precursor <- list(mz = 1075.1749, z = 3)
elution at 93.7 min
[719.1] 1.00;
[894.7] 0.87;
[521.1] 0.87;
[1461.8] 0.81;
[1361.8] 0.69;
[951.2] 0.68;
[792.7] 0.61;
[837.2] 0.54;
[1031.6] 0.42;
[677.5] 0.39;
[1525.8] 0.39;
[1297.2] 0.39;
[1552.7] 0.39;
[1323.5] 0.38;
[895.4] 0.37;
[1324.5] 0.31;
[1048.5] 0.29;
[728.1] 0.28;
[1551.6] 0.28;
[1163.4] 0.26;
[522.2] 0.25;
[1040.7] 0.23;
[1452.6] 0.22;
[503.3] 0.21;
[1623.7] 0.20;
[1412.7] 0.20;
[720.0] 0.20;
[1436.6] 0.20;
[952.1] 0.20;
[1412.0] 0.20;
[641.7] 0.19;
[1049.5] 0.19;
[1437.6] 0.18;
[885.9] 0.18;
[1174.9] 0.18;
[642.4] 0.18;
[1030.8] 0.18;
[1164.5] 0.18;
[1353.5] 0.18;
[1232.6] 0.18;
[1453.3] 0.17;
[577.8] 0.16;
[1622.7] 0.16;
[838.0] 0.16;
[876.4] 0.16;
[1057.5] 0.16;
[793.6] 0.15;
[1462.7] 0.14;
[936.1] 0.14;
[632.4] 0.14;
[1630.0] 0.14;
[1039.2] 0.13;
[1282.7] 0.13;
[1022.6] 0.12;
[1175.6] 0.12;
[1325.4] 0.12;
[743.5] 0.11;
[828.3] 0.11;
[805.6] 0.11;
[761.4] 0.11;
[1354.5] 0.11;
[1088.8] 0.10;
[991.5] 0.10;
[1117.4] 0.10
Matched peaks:
  503.3 y4
  521.1 b6++
  632.4 y5
  677.5 b9++
  719.1 y12++
  728.1 b10++
  743.5 y6-H2O
  761.4 y6
  837.2 b12++
  876.4 y7
  894.7 b13++
  936.1 y16++
  951.2 b14++
  991.5 y8
  1040.7 b6
  1048.5 y9
  1049.5 y9 isotope
  1088.8 b16++
  1117.4 b17++
  1163.4 y10
  1164.5 y10 isotope
  1174.9 b18++
  1282.7 b8
  1323.5 y11
  1324.5 y11 isotope
  1412.0 b22++
  1436.6 y12
  1437.6 y12 isotope
  1551.6 y13
  1622.7 y14
  1623.7 y14 isotope
Peptide: [TMTpro]-IHQLEDLEATFADLC[Carbamidomethyl]DGDDEETVQR - near certain
PTMs: a TMTpro tag on the N-terminus and carbamidomethylation on C15 | Molecular formula: C129[13C]7H212N34[15N]2O52S | Calculated mass: 3222.4948 Da | Precursor mass error: +2.5 ppm | Intensity explained: 53% | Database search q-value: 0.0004 | Measured neutral mass: 3222.503 Da

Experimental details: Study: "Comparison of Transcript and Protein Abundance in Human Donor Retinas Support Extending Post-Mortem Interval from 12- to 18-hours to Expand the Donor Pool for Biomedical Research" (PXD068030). Biological source: Homo sapiens. The sample: material: retina (macular punch inferior to fovea); mixed in multiplex: post-mortem interval 12 h and 18 h, 7 donors; fraction: high pH fraction 20% acetonitrile. Digested with trypsin. Mass spectrometer: Orbitrap Eclipse. Fragmentation method: CID. Low-resolution MS/MS; allow 0.5 m/z on fragment masses.